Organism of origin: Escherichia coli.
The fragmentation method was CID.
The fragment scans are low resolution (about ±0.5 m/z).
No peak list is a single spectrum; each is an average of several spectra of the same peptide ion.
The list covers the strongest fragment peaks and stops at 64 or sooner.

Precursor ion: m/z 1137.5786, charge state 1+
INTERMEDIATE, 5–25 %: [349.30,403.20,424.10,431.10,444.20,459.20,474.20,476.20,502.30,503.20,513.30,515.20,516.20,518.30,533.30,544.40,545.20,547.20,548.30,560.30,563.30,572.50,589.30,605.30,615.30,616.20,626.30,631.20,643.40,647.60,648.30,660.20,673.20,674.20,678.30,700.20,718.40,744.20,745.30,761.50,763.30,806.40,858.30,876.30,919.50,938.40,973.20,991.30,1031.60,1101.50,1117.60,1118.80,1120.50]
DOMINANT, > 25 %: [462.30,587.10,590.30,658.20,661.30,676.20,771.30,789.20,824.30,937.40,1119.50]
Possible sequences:
* AEIYAGALSDK (prob. 99%)
Monoisotopic mass: 1136.5714 Da | Intensity explained: 63% | Protein: Membrane-bound lytic murein transglycosylase A (mltA, P0A935) | Species: Escherichia coli | Order not shown by the fragments: A1-E2
Assigned peaks:
  462.30 y_4
  533.30 y_5
  590.30 y_6
  661.30 y_7
  824.30 y_8
  937.40 y_9
  605.30 b_6
  676.20 b_7
  789.20 b_8
  876.30 b_9
  991.30 b_10
  515.20 y_5-H2O
  587.10 b_6-H2O
  658.20 b_7-H2O
  771.30 b_8-H2O
  858.30 b_9-H2O
  648.30 a_7
  1119.50 p-H2O
  938.40 y_9 isotope